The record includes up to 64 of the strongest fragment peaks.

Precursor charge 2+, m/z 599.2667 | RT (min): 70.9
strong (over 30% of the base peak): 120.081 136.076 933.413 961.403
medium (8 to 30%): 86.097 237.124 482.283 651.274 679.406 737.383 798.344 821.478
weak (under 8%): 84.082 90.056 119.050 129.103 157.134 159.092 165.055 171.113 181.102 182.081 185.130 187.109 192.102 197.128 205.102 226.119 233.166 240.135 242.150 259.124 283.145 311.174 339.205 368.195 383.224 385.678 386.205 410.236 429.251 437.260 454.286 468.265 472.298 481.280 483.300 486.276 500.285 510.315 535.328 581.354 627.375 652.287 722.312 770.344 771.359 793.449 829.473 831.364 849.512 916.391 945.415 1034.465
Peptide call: YTDRDFYFA
Certainty: 0.99
Elemental formula: C57H72N12O17; Calculated mass: 1196.5138 Da; Mass error: +4.2 ppm; Matched intensity: 56%; Cleavages seen: 6 of 8; From protein: Mitochondrial ribosome and complex I assembly factor AltMIEF1 (MIEF1, L0R8F8); Protein positions: 25-33; Order not fixed by the main ion series: D3-D5
Fragment matches: y(1) +A = 90.056, y(2) +F = 237.124, y(7) = 933.413, y(8) +T = 1034.465, b(5) = 651.274, b(6) +F = 798.344, b(7) +Y = 961.403, y(7)-NH3 = 916.391, a(6) = 770.344, imm. F = 120.081, imm. Y = 136.076

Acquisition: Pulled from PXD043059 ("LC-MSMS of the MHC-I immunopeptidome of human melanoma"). Organism of origin: Homo sapiens. Experimental condition: extract: MHC class I immunoprecipitated peptides. The peptides were not produced by a protease digestion step. Recorded on orbitrap.